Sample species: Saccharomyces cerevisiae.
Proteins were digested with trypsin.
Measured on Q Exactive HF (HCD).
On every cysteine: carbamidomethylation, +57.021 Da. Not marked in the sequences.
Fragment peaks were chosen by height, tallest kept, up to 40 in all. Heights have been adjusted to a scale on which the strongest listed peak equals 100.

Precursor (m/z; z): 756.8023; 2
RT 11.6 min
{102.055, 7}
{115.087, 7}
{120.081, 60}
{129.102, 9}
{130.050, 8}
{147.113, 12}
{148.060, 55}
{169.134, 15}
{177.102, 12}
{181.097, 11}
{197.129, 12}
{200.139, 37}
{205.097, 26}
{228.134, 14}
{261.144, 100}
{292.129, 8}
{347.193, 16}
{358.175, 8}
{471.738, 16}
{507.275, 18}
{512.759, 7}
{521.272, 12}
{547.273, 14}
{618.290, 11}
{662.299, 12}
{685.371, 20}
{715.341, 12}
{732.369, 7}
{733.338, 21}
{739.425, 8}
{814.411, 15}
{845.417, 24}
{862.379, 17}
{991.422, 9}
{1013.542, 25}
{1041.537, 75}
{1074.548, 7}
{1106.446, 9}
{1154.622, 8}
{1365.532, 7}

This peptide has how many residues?
It contains 14 residues.

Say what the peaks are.
147.113 y1 +K, 347.193 y3 +AE, 547.273 y5 +AE, 662.299 y6 +D, 733.338 y7 +A, 862.379 y8 +E, 991.422 y9 +E, 1106.446 y10 +D, 1365.532 y13 +GSD, 205.097 b2 +FG, 292.129 b3 +S, 129.102 y1-H2O, 177.102 a2, 102.055 imm. E, 120.081 imm. F

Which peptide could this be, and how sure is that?
1) FGSDDEEADAEAEK (99%)

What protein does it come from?
Elongation factor 1-beta (EFB1, P32471), residues 84 to 97.

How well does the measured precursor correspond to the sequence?
Taking 756.8023 as the calculated m/z, the error equals 0.0 ppm.

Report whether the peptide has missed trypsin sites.
Count: 0.

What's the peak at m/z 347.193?
Ion y3 is the peak at m/z 347.193: the last 3 residues (AEK), charge 1+.